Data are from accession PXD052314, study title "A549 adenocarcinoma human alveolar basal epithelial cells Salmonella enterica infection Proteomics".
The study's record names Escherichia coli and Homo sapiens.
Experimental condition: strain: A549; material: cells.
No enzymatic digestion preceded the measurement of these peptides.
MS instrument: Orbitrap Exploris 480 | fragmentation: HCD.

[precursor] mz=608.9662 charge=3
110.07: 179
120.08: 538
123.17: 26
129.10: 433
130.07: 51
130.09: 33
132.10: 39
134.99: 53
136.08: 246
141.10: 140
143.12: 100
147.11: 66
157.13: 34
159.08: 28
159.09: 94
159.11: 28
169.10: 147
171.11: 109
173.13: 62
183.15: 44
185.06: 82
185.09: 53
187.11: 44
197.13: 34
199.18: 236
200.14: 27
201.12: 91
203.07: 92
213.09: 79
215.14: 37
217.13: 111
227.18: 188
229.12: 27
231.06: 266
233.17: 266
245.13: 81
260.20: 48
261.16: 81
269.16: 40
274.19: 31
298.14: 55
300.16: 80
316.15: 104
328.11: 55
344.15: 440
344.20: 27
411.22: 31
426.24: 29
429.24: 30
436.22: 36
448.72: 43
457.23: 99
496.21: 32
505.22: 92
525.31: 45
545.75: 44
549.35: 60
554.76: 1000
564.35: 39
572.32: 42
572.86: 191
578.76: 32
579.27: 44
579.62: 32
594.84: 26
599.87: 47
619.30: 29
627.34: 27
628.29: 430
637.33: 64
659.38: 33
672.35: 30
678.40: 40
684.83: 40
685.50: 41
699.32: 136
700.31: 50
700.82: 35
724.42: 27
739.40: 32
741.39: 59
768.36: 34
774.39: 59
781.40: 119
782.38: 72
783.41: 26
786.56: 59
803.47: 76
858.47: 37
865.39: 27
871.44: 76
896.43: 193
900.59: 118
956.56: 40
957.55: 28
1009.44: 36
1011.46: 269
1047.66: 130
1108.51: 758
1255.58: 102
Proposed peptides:
1. DDLIIFPDDCEFKRV - 0.99
Mods: none | Formula: C82H125N19O26S | Monoisotopic mass: 1823.8764 Da | Intensity explained: 57% | Bond coverage: 10 of 14 | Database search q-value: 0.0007 | Species: Homo sapiens | Order not fixed by the main ion series: C10-E11, F12-K13, R14-V15
Marked peaks:
274.19 → y2
549.35 → y4
781.40 → y6
896.43 → y7
448.72 → y7²⁺
1011.46 → y8
1108.51 → y9
554.76 → y9²⁺
1255.58 → y10
628.29 → y10²⁺
684.83 → y11²⁺
231.06 → b2
344.15 → b3
457.23 → b4
545.75 → y9-H2O²⁺
203.07 → a2
316.15 → a3
429.24 → a4
185.09 → internal PD-CO
199.18 → internal LI-CO
201.12 → internal DL-CO
213.09 → internal PD
217.13 → internal FP-CO
227.18 → internal LI
229.12 → internal DL
233.17 → internal IF-CO
245.13 → internal FP
261.16 → internal IF
328.11 → internal PDD
120.08 → F immonium
Likely co-fragmented peptide: RGPSWDPFRDWYPHSRLFD [z=4] - y5 637.33, b6 699.32, y6 774.39, y7 871.44